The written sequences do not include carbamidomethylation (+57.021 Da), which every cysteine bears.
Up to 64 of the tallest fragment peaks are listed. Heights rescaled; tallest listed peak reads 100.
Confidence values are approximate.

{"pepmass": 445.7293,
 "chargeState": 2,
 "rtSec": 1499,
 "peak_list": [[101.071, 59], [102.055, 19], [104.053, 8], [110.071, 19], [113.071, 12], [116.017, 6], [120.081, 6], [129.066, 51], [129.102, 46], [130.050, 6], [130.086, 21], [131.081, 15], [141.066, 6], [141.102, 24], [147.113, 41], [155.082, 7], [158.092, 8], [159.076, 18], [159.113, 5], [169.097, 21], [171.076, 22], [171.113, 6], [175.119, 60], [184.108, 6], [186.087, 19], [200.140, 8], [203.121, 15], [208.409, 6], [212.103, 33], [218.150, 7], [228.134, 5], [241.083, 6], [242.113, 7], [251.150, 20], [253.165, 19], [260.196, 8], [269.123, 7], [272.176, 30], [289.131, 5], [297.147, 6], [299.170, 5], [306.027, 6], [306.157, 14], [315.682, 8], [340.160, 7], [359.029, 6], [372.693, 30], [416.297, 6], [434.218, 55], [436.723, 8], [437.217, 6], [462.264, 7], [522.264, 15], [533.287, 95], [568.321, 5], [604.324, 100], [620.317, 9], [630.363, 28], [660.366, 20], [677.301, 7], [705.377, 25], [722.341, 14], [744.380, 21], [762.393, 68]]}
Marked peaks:
y1 +R: 175.12
y2 +M: 306.16
y3 +Q: 434.22
y4 +V: 533.29
y5 +A: 604.32
y6 +T: 705.38
y7 +G: 762.39
b2 +GA: 129.07
b3 +G: 186.09
y2-NH3: 289.13
y7-H2O: 744.38
y7-H2O^2: 372.69
b4-H2O: 269.12
b5-H2O: 340.16
a2: 101.07
a3: 158.09
p-H2O^2: 436.72
p-NH3^2: 437.22
int(GT-CO): 131.08
int(GT-H2O): 141.07
int(GT): 159.08
int(AV): 171.11
int(VQ-CO): 200.14
int(VQ): 228.13
int(AVQ): 299.17
imm(M): 104.05
Possible peptides:
1. GAGTAVQMR: 0.99
PTMs: none
Theoretical neutral mass: 889.4440 Da
Mass error: +0.1 ppm
Explained intensity: 56%
Bonds covered: 7 of 8
Protein's organism: Homo sapiens
Measured neutral mass: 889.444 Da

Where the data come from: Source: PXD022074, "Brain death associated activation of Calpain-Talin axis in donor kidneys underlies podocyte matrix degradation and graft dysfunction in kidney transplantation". Origin (species): Homo sapiens. Sample details: run type: fraction series; material: kidney cortex biopsy, pooled; fraction: gel slice 05. Digestion: trypsin. Source instrument: Q Exactive HF.